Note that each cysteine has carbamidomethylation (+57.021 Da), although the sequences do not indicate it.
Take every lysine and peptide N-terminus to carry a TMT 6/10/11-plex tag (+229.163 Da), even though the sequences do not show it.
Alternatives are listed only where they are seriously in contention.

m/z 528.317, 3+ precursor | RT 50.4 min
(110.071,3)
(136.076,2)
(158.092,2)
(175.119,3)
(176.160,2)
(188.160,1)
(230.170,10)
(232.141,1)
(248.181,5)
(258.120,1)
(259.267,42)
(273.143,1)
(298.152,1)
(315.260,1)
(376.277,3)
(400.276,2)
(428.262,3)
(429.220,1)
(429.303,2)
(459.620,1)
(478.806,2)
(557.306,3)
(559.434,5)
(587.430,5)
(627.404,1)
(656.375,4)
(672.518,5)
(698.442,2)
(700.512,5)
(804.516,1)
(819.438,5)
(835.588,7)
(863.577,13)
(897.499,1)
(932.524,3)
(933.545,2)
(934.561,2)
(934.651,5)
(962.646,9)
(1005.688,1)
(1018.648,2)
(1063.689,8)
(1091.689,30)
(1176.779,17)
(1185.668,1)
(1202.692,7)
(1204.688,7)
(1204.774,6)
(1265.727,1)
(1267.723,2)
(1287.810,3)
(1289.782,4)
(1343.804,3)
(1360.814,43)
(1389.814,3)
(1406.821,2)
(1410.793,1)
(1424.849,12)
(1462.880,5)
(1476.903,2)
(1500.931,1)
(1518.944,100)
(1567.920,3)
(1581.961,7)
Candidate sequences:
* KLYVEIM(+15.99)GR (confidence 0.99)
Modified residues: oxidation on M7
Theoretical neutral mass: 1581.9318 Da
Matched intensity: 35%
Backbone bonds with an ion: 8 of 8
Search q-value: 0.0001
Species: Bacillus subtilis
Measured neutral mass: 1581.929 Da
Residues the ladder does not order: none
Fragment assignments:
175.119,y1
232.141,y2
587.430,b1
700.512,b2
863.577,b3
962.646,b4
1091.689,b5
1204.774,b6
158.092,y1-NH3
428.262,y4-CH4SO
557.306,y5-CH4SO
656.375,y6-CH4SO
819.438,y7-CH4SO
932.524,y8-CH4SO
1287.810,b7-CH4SO
559.434,a1
672.518,a2
835.588,a3
934.651,a4
1063.689,a5
1176.779,a6
136.076,Y immonium
230.170,intact tag

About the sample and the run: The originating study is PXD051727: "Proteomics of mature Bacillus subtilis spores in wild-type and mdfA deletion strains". Sampled organism(s): Bacillus subtilis PY79. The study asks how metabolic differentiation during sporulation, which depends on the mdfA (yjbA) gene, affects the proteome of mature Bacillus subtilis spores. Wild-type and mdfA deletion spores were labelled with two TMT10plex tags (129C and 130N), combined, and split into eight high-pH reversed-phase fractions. Experimental condition: strain: PY79; material: mature spores; extract: high pH reversed-phase peptide fraction; fraction: 6. Digestion of the proteins employed trypsin. The instrument in this experiment was Orbitrap Fusion.